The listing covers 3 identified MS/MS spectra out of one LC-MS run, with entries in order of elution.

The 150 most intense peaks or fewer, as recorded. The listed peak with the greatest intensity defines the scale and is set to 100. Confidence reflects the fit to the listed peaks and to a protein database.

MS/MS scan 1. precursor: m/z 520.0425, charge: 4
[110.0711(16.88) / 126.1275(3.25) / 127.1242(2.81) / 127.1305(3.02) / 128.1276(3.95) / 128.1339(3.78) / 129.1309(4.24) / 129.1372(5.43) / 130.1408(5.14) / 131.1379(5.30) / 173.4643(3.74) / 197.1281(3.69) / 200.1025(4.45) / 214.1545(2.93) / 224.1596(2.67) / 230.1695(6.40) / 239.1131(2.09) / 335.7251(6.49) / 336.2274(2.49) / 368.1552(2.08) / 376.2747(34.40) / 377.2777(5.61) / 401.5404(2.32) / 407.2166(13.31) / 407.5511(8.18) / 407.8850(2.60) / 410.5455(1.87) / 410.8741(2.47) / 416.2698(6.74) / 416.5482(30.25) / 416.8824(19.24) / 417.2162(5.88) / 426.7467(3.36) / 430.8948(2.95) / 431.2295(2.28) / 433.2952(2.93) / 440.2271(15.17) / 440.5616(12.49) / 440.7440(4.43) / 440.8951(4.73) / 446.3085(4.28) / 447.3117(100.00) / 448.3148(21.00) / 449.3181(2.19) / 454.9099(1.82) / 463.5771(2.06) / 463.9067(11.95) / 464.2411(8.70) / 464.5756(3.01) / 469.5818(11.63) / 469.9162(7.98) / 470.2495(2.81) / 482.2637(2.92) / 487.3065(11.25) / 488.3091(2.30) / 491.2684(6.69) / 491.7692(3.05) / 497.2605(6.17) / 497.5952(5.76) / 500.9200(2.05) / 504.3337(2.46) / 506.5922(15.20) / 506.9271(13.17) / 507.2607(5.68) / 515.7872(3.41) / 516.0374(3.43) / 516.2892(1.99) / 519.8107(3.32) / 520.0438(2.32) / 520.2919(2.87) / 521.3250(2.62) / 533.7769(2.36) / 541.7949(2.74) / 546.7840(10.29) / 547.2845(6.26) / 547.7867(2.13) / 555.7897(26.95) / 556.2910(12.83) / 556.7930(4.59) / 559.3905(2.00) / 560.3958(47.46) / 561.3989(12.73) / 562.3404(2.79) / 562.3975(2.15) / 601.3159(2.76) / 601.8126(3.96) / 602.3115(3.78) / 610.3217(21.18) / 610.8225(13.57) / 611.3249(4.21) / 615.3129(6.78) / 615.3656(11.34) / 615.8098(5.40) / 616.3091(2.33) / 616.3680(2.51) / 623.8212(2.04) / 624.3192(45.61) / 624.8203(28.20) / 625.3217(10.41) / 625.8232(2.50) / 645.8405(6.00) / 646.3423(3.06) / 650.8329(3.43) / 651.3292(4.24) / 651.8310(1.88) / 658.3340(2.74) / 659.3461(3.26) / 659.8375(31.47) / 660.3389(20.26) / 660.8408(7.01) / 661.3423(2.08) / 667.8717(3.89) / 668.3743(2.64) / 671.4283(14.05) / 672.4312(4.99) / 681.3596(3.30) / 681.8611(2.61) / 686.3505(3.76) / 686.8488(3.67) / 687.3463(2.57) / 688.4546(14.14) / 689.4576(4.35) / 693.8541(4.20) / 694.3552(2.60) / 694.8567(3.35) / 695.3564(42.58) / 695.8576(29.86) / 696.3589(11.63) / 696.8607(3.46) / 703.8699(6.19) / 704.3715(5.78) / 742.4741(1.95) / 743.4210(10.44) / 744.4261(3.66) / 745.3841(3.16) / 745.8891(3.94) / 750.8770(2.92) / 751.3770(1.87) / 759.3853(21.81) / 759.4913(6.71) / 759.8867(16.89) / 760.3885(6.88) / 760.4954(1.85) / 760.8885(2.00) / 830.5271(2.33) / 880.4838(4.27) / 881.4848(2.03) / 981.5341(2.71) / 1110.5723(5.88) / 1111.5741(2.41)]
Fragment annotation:
110.0711 imm. H
126.1275 tag reporter
127.1242 tag reporter
127.1305 tag reporter
128.1276 tag reporter
128.1339 tag reporter
129.1309 tag reporter
129.1372 tag reporter
130.1408 tag reporter
131.1379 tag reporter
200.1025 internal AQ
224.1596 y2(2+)
230.1695 cleaved tag
239.1131 internal HT
368.1552 internal HTE
376.2747 y1
377.2777 y1 M+1
416.2698 b2
416.5482 b9(3+)
416.8824 b9(3+) M+1
417.2162 b9(3+) M+2
440.2271 b10(3+)
440.5616 b10(3+) M+1
440.7440 b6(2+)
440.8951 b10(3+) M+2
447.3117 y2
448.3148 y2 M+1
449.3181 y2 M+2
463.9067 b11(3+)
464.2411 b11(3+) M+1
464.5756 b11(3+) M+2
482.2637 b7-H2O(2+)
487.3065 b3
488.3091 b3 M+1
491.2684 b7(2+)
491.7692 b7(2+) M+1
506.5922 b12(3+)
506.9271 b12(3+) M+1
507.2607 b12(3+) M+2
515.7872 p-NH3(4+)
516.0374 p-NH3(4+) M+1
516.2892 p-NH3(4+) M+2
520.0438 p(4+)
520.2919 p(4+) M+1
546.7840 b8-H2O(2+)
547.2845 b8-H2O(2+) M+1
547.7867 b8-H2O(2+) M+2
555.7897 b8(2+)
556.2910 b8(2+) M+1
556.7930 b8(2+) M+2
560.3958 y3
561.3989 y3 M+1
562.3975 y3 M+2
615.3129 b9-H2O(2+)
615.3656 b4
615.8098 b9-H2O(2+) M+1
616.3091 b9-H2O(2+) M+2
616.3680 b4 M+1
624.3192 b9(2+)
624.8203 b9(2+) M+1
625.3217 b9(2+) M+2
625.8232 b9(2+) M+3
650.8329 b10-H2O(2+)
651.3292 b10-NH3(2+)
651.8310 b10-NH3(2+) M+1
659.8375 b10(2+)
660.3389 b10(2+) M+1
660.8408 b10(2+) M+2
661.3423 b10(2+) M+3
667.8717 y10(2+)
668.3743 y10(2+) M+1
671.4283 y4-NH3
672.4312 y4-NH3 M+1
686.3505 b11-H2O(2+)
686.8488 b11-H2O(2+) M+1
687.3463 b11-H2O(2+) M+2
688.4546 y4
689.4576 y4 M+1
695.3564 b11(2+)
695.8576 b11(2+) M+1
696.3589 b11(2+) M+2
696.8607 b11(2+) M+3
743.4210 b5
744.4261 b5 M+1
750.8770 b12-NH3(2+)
751.3770 b12-NH3(2+) M+1
759.3853 b12(2+)
759.4913 y5
759.8867 b12(2+) M+1
760.3885 b12(2+) M+2
760.4954 y5 M+1
760.8885 b12(2+) M+3
830.5271 y6
880.4838 b6
881.4848 b6 M+1
981.5341 b7
1110.5723 b8
1111.5741 b8 M+1
Ranked matches:
* [TMT6plex]-SVAQQHTEHAAQIAK[TMT6plex] [almost certain, 99%]
Calculated mass: 2076.1482 Da
Bonds covered: 13 of 14
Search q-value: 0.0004
Order not shown by the fragments: S1-V2

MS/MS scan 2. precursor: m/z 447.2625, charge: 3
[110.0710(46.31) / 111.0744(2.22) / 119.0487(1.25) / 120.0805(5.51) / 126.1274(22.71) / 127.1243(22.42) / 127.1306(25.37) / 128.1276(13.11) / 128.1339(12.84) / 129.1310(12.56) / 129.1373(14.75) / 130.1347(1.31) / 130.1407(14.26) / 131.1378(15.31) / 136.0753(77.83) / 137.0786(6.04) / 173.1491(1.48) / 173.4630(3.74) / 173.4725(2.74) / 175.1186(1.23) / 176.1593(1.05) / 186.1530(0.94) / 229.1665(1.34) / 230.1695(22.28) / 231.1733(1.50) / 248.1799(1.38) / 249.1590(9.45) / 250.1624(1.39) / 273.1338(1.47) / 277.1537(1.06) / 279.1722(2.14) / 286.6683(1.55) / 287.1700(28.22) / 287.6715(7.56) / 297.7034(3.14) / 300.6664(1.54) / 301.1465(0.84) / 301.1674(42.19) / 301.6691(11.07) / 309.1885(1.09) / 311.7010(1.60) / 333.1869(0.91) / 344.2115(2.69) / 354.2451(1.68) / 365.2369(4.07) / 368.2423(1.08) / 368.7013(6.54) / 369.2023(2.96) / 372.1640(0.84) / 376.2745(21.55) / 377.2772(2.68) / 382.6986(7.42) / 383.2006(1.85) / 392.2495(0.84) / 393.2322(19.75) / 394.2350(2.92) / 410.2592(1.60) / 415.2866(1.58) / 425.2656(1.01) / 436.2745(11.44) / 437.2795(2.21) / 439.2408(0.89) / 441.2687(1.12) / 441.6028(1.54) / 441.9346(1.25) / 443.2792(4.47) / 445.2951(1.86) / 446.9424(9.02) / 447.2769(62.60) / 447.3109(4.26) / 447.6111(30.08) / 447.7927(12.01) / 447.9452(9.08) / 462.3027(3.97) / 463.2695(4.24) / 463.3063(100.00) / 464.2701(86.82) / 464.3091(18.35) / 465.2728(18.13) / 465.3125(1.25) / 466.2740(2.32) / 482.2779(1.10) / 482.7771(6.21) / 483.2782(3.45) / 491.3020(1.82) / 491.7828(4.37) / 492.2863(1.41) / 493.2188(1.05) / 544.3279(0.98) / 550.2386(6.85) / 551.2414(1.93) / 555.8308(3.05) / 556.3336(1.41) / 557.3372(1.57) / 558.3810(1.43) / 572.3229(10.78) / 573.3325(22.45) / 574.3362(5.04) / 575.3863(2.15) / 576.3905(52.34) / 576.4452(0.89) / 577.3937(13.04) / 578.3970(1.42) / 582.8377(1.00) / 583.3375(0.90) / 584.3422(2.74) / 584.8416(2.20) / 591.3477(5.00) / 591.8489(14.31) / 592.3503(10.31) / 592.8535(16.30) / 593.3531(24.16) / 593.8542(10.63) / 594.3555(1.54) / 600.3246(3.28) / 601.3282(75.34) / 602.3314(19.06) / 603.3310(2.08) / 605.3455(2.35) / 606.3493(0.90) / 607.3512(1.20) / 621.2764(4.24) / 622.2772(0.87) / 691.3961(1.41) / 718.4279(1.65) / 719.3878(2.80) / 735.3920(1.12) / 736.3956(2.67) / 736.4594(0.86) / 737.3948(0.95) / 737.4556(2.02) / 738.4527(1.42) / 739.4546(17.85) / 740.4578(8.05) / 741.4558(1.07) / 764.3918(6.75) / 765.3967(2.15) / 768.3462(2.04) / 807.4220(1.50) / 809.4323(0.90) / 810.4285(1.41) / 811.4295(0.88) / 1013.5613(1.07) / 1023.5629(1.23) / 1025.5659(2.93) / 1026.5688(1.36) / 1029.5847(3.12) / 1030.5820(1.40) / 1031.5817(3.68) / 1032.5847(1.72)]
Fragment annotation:
110.0710 imm. H
111.0744 imm. H M+1
126.1274 tag reporter
127.1243 tag reporter
127.1306 tag reporter
128.1276 tag reporter
128.1339 tag reporter
129.1310 tag reporter
129.1373 tag reporter
130.1347 tag reporter
130.1407 tag reporter
131.1378 tag reporter
136.0753 imm. Y
137.0786 imm. Y M+1
230.1695 cleaved tag
231.1733 cleaved tag M+1
249.1590 internal YI-CO
250.1624 internal YI-CO M+1
277.1537 internal YI
301.1674 b3(2+)
301.6691 b3(2+) M+1
365.2369 a1
372.1640 internal AHY
376.2745 y1
377.2772 y1 M+1
382.6986 b4(2+)
383.2006 b4(2+) M+1
393.2322 b1
394.2350 b1 M+1
436.2745 a2
437.2795 a2 M+1
439.2408 b5(2+)
445.2951 y2-H2O
463.3063 y2
464.2701 b2
464.3091 y2 M+1
465.2728 b2 M+1
465.3125 y2 M+2
466.2740 b2 M+2
558.3810 y3-H2O
573.3325 a3
574.3362 a3 M+1
576.3905 y3
577.3937 y3 M+1
578.3970 y3 M+2
601.3282 b3
602.3314 b3 M+1
603.3310 b3 M+2
736.3956 a4
737.3948 a4 M+1
739.4546 y4
740.4578 y4 M+1
741.4558 y4 M+2
764.3918 b4
765.3967 b4 M+1
Ranked matches:
* [TMT6plex]-YAHYISK[TMT6plex] [almost certain, 99%]
Calculated mass: 1338.7702 Da
Bonds covered: 6 of 6
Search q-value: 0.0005
Order not shown by the fragments: none

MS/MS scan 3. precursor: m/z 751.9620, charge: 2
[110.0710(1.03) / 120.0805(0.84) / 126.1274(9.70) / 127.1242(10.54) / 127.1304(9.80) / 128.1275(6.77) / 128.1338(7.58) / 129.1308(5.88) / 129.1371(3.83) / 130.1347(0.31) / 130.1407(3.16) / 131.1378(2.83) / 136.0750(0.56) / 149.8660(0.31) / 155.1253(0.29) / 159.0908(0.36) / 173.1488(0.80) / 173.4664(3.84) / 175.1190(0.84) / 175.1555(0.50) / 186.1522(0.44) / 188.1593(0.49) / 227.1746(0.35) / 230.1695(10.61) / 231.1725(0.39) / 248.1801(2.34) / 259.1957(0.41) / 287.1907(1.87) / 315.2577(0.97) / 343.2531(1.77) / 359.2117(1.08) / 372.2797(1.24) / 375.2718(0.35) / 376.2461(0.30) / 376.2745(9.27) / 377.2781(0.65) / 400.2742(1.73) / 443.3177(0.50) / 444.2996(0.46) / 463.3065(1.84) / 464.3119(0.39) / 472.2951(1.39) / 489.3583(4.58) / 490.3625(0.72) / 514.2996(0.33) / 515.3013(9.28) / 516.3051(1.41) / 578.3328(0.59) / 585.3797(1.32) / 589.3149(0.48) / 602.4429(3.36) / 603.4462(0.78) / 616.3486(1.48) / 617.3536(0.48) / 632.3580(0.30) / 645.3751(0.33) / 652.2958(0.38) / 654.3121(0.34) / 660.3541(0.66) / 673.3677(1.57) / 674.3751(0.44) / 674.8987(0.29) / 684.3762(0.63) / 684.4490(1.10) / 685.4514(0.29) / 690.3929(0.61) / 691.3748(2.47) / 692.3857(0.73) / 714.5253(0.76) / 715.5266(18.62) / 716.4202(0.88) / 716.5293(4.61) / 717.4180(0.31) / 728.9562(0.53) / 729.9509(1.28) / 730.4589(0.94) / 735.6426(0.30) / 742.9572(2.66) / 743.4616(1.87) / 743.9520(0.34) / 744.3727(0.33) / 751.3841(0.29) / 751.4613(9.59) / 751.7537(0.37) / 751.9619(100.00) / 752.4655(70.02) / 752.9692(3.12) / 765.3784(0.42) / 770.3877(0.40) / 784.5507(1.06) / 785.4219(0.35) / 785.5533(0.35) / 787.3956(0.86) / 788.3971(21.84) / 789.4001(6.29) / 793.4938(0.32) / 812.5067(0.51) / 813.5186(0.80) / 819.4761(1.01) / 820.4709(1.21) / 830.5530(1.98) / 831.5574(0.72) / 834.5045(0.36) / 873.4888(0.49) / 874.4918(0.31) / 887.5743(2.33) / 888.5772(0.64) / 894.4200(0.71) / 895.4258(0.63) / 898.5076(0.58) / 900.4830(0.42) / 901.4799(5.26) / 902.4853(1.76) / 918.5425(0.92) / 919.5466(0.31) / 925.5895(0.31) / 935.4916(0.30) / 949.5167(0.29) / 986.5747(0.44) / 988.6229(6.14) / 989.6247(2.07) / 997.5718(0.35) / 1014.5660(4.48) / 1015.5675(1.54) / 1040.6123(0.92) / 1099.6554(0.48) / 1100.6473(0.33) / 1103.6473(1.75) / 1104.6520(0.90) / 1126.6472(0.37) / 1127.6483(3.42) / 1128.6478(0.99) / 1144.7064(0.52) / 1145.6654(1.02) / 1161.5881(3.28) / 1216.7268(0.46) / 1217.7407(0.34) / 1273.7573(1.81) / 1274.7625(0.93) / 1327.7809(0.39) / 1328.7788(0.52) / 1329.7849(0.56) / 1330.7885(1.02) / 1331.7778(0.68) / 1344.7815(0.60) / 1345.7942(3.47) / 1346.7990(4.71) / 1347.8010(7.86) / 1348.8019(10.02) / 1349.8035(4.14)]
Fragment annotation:
126.1274 tag reporter
127.1242 tag reporter
127.1304 tag reporter
128.1275 tag reporter
128.1338 tag reporter
129.1308 tag reporter
129.1371 tag reporter
130.1347 tag reporter
130.1407 tag reporter
131.1378 tag reporter
230.1695 cleaved tag
231.1725 cleaved tag M+1
359.2117 b1
376.2745 y1
377.2781 y1 M+1
444.2996 a2
463.3065 y2
464.3119 y2 M+1
472.2951 b2
578.3328 y3
585.3797 b3
684.4490 b4
685.4514 b4 M+1
742.9572 p-H2O(2+)
743.4616 p-H2O(2+) M+1
751.9619 p(2+)
752.4655 p(2+) M+1
752.9692 p(2+) M+2
812.5067 b5
819.4761 y5
918.5425 y6
919.5466 y6 M+1
925.5895 b6
1040.6123 b7
1099.6554 a8
1127.6483 b8
1128.6478 b8 M+1
1144.7064 y8
Ranked matches:
* [TMT6plex]-ELLVQIDSK[TMT6plex] [highly likely, 90%]
Calculated mass: 1501.9121 Da
Bonds covered: 8 of 8
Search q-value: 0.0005
Order not shown by the fragments: none

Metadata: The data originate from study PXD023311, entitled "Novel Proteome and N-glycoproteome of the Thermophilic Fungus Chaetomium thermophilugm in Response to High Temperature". In terms of species, the sample is from Thermochaetoides thermophila. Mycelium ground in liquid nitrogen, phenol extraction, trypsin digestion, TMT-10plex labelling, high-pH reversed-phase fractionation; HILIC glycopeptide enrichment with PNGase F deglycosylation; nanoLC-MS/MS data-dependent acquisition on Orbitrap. Proteins were proteolysed with trypsin. Mass spectrometer: Q Exactive Plus. Fragmentation method: HCD.